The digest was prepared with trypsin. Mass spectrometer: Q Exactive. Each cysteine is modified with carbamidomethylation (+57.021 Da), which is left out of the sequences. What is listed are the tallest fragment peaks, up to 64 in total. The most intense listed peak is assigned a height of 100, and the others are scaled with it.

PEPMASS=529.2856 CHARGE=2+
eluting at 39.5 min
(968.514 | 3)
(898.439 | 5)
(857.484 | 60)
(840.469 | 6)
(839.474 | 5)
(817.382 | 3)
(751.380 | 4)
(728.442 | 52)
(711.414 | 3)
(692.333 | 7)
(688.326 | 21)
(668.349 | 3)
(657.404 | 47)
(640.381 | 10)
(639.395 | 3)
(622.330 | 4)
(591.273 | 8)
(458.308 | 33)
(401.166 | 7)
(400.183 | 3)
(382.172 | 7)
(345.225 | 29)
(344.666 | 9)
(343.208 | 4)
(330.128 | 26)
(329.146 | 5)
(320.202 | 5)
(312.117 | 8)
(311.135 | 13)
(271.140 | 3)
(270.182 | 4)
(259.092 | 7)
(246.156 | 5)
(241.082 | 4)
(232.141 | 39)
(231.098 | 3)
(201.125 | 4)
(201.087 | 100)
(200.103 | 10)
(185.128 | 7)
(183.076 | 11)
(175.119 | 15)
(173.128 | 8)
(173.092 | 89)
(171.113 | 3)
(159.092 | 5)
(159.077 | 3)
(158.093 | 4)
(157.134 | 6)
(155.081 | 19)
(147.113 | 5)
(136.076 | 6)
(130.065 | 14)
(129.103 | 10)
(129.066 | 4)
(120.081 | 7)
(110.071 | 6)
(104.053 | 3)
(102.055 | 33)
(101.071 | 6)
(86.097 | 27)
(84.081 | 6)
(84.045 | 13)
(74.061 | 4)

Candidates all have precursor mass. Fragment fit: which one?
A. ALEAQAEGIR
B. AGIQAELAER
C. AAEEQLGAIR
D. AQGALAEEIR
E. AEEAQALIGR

Choose E, AEEAQALIGR. The counts of b and y ions that match are 3 for A, 2 for B, 3 for C, 2 for D and 10 for E.

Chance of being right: 0.99
Annotated peaks: imm. E-18 (84.045), imm. L/I (86.097), imm. Q (101.071), imm. E (102.055), int(AL-28) (157.134), y1-17 (158.093), int(IG) (171.113), a2 (173.092), y1 (175.119), b2-18 (183.076), int(AL) (185.128), int(AQ) (200.103), b2 (201.087), int(EE-28) (231.098), y2 (232.141), int(EE-18) (241.082), int(EE) (259.092), int(AQA) (271.140), int(EAQ-18) (311.135), b3-18 (312.117), int(EAQ) (329.146), b3 (330.128), y3 (345.225), int(EAQA) (400.183), b4 (401.166), y4 (458.308), y6-17 (640.381), y6 (657.404), y7-17 (711.414), y7 (728.442), y8-18 (839.474), y8-18 13C (840.469), y8 (857.484), y9-18 (968.514)
Likely interfering peptide: ERPVWTEPSEEAR (3+, m/z 529.26): y2 (246.156), y5 (591.273), b5 (668.349), y6 (688.326), b7 (898.439)